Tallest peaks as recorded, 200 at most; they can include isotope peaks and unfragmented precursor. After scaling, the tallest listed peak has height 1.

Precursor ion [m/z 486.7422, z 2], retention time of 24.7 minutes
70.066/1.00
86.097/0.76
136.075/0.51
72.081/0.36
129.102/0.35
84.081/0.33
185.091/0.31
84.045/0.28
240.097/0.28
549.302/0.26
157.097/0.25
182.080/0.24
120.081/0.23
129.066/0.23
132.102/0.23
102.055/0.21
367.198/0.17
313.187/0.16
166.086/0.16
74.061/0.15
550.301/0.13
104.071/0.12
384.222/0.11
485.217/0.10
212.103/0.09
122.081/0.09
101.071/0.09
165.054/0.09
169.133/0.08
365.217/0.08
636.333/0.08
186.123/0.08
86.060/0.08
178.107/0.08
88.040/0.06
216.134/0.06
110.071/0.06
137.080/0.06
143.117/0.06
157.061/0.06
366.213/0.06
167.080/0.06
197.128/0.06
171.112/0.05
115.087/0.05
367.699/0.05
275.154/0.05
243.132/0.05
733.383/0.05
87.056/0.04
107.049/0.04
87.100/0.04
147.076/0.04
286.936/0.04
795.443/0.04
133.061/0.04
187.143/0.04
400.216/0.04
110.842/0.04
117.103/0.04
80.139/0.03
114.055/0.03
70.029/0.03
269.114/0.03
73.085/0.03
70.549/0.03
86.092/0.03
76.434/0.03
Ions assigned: 70.066 -> imm. P, 84.045 -> a1, 84.081 -> imm. K-NH3, 101.071 -> imm. Q, 120.081 -> imm. F, 166.086 -> y1, 212.103 -> a2, 240.097 -> b2, 275.154 -> y5++, 313.187 -> internal PSK, 365.217 -> y3, 367.198 -> y7++, 367.699 -> y7++ isotope, 384.222 -> internal PSKA, 400.216 -> internal SPSK, 549.302 -> y5, 550.301 -> y5 isotope, 636.333 -> y6, 733.383 -> y7
Candidate sequences:
- [-17.0265]-QQPSPSKAF (prob. 99%)
Elemental formula: C44H65N11O14
Precursor error: -1.4 ppm
Intensity explained: 39%

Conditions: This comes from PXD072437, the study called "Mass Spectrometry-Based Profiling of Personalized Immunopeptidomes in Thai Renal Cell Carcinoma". Taxon: Homo sapiens. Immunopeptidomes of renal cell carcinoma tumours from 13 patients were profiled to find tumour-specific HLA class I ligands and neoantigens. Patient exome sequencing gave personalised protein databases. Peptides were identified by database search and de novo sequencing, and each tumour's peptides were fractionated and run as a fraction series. Experimental condition: material: kidney tumour tissue; clinical group: renal cell carcinoma; extract: HLA class I immunopeptides (W6/32 immunoprecipitation); fraction: 11. A protease was not used on the sample before the peptides were measured. Instrument used: Q Exactive HF.